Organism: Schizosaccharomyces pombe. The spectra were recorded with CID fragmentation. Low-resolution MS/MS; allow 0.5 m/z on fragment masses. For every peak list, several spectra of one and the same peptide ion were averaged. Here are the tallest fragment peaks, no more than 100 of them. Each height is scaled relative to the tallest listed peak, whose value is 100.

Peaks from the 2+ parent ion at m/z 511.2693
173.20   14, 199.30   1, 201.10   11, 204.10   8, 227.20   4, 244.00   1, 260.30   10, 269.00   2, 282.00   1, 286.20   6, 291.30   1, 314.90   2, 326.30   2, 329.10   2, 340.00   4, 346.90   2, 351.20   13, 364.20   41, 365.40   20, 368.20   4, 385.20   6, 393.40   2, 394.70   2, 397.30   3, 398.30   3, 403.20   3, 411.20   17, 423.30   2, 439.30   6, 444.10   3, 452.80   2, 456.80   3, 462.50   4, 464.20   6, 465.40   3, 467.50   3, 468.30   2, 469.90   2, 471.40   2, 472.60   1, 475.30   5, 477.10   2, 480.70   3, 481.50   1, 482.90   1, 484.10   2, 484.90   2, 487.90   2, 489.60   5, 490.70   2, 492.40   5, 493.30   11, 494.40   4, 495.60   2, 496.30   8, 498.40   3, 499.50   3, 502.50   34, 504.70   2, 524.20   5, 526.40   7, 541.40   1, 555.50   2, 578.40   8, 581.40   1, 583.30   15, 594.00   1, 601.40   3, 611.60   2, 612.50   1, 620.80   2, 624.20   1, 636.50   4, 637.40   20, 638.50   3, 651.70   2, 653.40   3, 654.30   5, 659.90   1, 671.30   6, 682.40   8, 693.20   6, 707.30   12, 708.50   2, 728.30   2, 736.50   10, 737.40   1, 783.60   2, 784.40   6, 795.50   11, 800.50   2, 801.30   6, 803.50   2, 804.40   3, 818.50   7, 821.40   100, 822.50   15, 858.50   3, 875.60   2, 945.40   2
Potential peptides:
1. SLNENLFGK | almost certain, 99%
Chemical formula: C45H72N12O15; Calculated monoisotopic mass: 1020.5240 Da; Share of listed intensity explained: 44%; Bond coverage: 6 of 8
Annotated peaks: a2 at 173.20, b2 at 201.10, y2 at 204.10, y3 at 351.20, y7++ at 411.20, b4 at 444.10, y4 at 464.20, prec-H2O++ at 502.50, y5 at 578.40, b6-H2O at 653.40, b6-NH3 at 654.30, b6 at 671.30, y6 at 707.30, b7-NH3 at 801.30, y7-NH3 at 804.40, b7 at 818.50, y7 at 821.40, y7 isotope at 822.50